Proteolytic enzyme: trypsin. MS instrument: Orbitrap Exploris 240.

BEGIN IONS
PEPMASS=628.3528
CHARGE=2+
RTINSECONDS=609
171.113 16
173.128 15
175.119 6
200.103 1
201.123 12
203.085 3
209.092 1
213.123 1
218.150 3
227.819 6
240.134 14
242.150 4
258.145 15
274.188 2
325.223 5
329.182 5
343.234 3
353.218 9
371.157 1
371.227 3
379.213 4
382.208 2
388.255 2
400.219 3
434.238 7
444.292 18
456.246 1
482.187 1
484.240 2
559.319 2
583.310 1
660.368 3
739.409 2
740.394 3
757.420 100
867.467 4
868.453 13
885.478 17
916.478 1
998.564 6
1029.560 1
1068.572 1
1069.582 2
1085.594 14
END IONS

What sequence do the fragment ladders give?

The neutral mass calculated from the precursor m/z 628.3528 and charge 2+ is 1254.691 Da.

We read the y series from the C-terminus, starting from water plus a proton (19.018):
y1 175.119: +156.101 = R
y2 274.188: +99.069 = V
y4 444.292: +170.104 = perhaps A + V, or G + L/I (order unknown)
y5 559.319: +115.027 = D
y6 660.368: +101.049 = T
y7 757.420: +97.052 = P
y8 885.478: +128.058 = Q
y9 998.564: +113.086 = L/I
y10 1085.594: +87.030 = S
MH+ minus the last y ion: 170.10 = perhaps A + V, or G + L/I (order unknown)

b-ion ladder, read starting at the N-terminus, from a single proton (1.007):
b2 171.113: +170.106 = perhaps A + V, or G + L/I (order unknown)
b3 258.145: +87.032 = S
b4 371.227: +113.082 = L/I

The steps fix <gap 170.106>SLQPTD<gap 170.104>VR, where a mass stands for residues that they leave open. Read L as L or I.

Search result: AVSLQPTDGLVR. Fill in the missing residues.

Gap 170.106 -> AV (170.106)
Gap 170.104 -> GL (170.106)
Whole peptide: calculated 1254.693 Da, measured 1254.691.

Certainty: 0.99
Labelled peaks:
mz,ion
175.119,y1
274.188,y2
444.292,y4
559.319,y5
660.368,y6
757.420,y7
379.213,y7 2+
885.478,y8
998.564,y9
1085.594,y10
171.113,b2
258.145,b3
371.227,b4
739.409,y7-H2O
740.394,y7-NH3
867.467,y8-H2O
868.453,y8-NH3
434.238,y8-H2O 2+
1068.572,y10-NH3
240.134,b3-H2O
353.218,b4-H2O
343.234,a4
173.128,internal-SL-CO
201.123,internal-SL
242.150,internal-LQ
329.182,internal-SLQ
371.157,internal-PTDG
484.240,internal-PTDGL
583.310,internal-PTDGLV
1069.582,y10-NH3 isotope